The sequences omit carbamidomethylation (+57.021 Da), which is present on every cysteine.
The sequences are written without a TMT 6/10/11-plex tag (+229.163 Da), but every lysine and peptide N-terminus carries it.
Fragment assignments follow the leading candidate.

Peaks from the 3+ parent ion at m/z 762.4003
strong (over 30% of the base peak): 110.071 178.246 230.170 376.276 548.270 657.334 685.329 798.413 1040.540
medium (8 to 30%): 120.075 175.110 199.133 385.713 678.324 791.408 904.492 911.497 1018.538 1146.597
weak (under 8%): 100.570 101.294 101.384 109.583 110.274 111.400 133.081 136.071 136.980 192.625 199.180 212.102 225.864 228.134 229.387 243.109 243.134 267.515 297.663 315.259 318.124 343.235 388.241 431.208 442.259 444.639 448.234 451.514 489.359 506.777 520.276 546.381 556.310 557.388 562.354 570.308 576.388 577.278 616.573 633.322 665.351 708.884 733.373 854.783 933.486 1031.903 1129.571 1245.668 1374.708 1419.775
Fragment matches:
685.329  b4
657.334  a4
798.413  b5
1040.540  b7
230.170  tag ion
110.071  imm H
548.270  b3
911.497  b6
791.408  y6
1018.538  y8
1146.597  y9
678.324  y5
904.492  y7
520.276  a3
448.234  y3
1245.668  y10
1374.708  y11
577.278  y4
570.308  b8++
1129.571  y9-NH3
243.134  internal LE
318.124  y2-NH3
388.241  b2
243.109  internal QN
431.208  y3-NH3
633.322  y15+++
228.134  internal VQ
Proposed sequence: TGCHLLEVQNIITELCR, 0.99
Modifications: only the fixed ones | Elemental formula: C94[13C]4H166N27[15N]O30S2 | Backbone bonds with an ion: 13 of 16 | Protein: Rapamycin-insensitive companion of mTOR (RICTOR, Q6R327) | Location: 891-907 | Species: Homo sapiens | Observed mass: 2284.179 Da | Residues the ladder does not order: T1-G2, L15-R17

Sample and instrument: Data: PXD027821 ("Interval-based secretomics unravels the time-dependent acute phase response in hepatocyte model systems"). organism=Homo sapiens. The sample: material: secretome (cell culture supernatant). The digesting enzyme was trypsin. Data acquired on Q Exactive.